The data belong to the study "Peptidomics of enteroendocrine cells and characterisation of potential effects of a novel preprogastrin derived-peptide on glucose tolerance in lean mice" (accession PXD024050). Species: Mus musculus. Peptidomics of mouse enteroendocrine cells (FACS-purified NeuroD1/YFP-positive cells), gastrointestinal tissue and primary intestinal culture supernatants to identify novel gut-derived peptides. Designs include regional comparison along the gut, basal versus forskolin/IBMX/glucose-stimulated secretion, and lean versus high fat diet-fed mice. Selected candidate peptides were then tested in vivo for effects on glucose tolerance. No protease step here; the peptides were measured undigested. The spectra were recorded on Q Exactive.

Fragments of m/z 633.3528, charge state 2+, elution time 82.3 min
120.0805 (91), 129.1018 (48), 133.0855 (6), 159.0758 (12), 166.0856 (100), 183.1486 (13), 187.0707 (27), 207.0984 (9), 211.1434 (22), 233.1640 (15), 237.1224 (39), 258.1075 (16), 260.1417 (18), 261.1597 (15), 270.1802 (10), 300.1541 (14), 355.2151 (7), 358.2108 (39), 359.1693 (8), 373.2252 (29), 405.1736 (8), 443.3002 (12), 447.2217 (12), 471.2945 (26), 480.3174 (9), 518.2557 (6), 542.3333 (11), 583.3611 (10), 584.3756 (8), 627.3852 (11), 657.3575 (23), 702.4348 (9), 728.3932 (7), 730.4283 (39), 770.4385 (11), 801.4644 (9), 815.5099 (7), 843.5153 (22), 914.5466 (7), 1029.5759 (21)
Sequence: MKLPIFIADAF, firm, 99%
Modified residues: none; Formula: C62H96N12O14S; Calculated monoisotopic mass: 1264.6890 Da; Mass error: +1.6 ppm; Share of listed intensity explained: 81%; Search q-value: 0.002; Residues whose order the peaks leave open: M1-K2, P4-I5
Fragment assignments: y1 166.0856 | F immonium 120.0805 | y2 237.1224 | b6 730.4283 | int(PIF) 358.2108 | b3 373.2252 | int(AD) 187.0707 | int(LPIF) 471.2945 | int(PIFIAD) 657.3575 | b7 843.5153 | int(LP) 211.1434 | b9 1029.5759 | b2 260.1417 | int(ADA) 258.1075 | int(IF-CO) 233.1640 | int(IF) 261.1597 | int(IAD) 300.1541 | int(LP-CO) 183.1486 | int(FIAD) 447.2217 | int(AD-CO) 159.0758 | int(PIFIA) 542.3333 | b5 583.3611 | a6 702.4348 | y4-H2O 405.1736 | b3-H2O 355.2151 | b8 914.5466 | y5-H2O 518.2557